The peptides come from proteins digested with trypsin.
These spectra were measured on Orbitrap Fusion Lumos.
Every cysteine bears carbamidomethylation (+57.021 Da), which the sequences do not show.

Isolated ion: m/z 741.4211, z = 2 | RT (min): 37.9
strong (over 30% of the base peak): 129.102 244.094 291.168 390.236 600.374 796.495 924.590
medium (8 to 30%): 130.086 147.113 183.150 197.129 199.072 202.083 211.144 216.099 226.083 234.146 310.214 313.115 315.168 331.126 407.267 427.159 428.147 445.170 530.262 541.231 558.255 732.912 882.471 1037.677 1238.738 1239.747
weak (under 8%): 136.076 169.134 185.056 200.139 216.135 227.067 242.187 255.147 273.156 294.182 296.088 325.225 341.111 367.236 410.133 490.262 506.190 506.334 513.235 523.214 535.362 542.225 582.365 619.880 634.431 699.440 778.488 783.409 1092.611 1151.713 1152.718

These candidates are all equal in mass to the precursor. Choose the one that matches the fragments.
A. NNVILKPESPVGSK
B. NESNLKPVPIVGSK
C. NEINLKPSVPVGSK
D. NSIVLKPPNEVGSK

B, NESNLKPVPIVGSK.

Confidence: 99%
Peak annotations: y_1-H2O at 129.102 | y_1-NH3 at 130.086 | y_1 at 147.113 | PV-CO internal at 169.134 | PI-CO internal at 183.150 | PV internal at 197.129 | SN internal at 202.083 | PI internal at 211.144 | a_2 at 216.099 | y_2-H2O at 216.135 | b_2-H2O at 226.083 | b_2-NH3 at 227.067 | y_2 at 234.146 | LK internal at 242.187 | b_2 at 244.094 | y_3-H2O at 273.156 | y_3 at 291.168 | PVP internal at 294.182 | VPI internal at 310.214 | b_3-H2O at 313.115 | SNL internal at 315.168 | KPV internal at 325.225 | b_3 at 331.126 | PIVG internal at 367.236 | y_4 at 390.236 | PVPI internal at 407.267 | b_4-H2O at 427.159 | b_4-NH3 at 428.147 | b_4 at 445.170 | b_9²⁺ at 490.262 | PVPIV internal at 506.334 | a_5 at 530.262 | b_5-NH3 at 541.231 | b_5 at 558.255 | y_6-H2O at 582.365 | y_6 at 600.374 | y_12²⁺ at 619.880 | y_7 at 699.440 | precursor-NH3²⁺ at 732.912 | y_8-H2O at 778.488 | b_7 at 783.409 | y_8 at 796.495 | b_8 at 882.471 | y_9 at 924.590 | y_10 at 1037.677 | b_10 at 1092.611 | y_11 at 1151.713 | y_11 13C at 1152.718